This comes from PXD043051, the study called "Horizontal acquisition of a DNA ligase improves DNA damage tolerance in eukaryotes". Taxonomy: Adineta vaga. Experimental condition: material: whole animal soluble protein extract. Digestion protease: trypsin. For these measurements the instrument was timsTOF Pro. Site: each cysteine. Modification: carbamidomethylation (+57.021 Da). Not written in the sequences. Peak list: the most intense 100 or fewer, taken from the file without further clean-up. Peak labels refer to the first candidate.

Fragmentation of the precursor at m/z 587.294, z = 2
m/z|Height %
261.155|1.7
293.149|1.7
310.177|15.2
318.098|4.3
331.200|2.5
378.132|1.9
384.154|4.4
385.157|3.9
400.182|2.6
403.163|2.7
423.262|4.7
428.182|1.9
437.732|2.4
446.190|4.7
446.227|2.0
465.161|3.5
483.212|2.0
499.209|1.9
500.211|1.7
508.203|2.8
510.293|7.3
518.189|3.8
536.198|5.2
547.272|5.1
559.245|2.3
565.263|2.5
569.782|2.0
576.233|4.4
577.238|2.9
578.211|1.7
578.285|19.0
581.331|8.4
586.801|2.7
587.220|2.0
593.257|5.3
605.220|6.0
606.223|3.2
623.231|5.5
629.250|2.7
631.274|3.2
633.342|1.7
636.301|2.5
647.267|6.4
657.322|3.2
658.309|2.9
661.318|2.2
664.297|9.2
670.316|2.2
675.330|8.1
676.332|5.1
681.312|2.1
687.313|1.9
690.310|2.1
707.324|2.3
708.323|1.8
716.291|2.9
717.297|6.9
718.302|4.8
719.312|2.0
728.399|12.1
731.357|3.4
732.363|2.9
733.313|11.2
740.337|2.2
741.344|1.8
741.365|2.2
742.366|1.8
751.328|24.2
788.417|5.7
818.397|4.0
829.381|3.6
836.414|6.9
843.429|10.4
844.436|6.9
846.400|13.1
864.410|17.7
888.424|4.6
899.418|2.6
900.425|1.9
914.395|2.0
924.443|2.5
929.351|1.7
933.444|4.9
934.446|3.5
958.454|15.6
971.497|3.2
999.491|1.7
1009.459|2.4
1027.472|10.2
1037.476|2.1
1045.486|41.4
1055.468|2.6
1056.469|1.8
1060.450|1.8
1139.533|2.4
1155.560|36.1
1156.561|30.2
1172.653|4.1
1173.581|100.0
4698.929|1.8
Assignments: [(310.177, "y2"), (423.262, "y3"), (510.293, "y4"), (581.331, "y5"), (728.399, "y6"), (843.429, "y7"), (958.454, "y8"), (1045.486, "y9"), (446.190, "b4"), (593.257, "b5"), (664.297, "b6"), (751.328, "b7"), (864.410, "b8"), (1027.472, "b9"), (293.149, "y2-NH3"), (428.182, "b4-H2O"), (576.233, "b5-NH3"), (647.267, "b6-NH3"), (733.313, "b7-H2O"), (846.400, "b8-H2O"), (1009.459, "b9-H2O"), (565.263, "a5"), (636.301, "a6"), (836.414, "a8"), (578.285, "precursor-H2O^2"), (1173.581, "precursor"), (378.132, "internal DDF"), (465.161, "internal SDDF"), (577.238, "b5-NH3+i"), (844.436, "y7+i")]
ID: KSDDFASIYK
Match probability: 0.99
PTMs: none | Elemental formula: C53H80N12O18 | Theoretical neutral mass: 1172.5714 Da | Matched intensity: 58% | Bond coverage: 9 of 9 | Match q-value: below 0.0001 | Measured neutral mass: 1172.573 Da | Order not fixed by the main ion series: none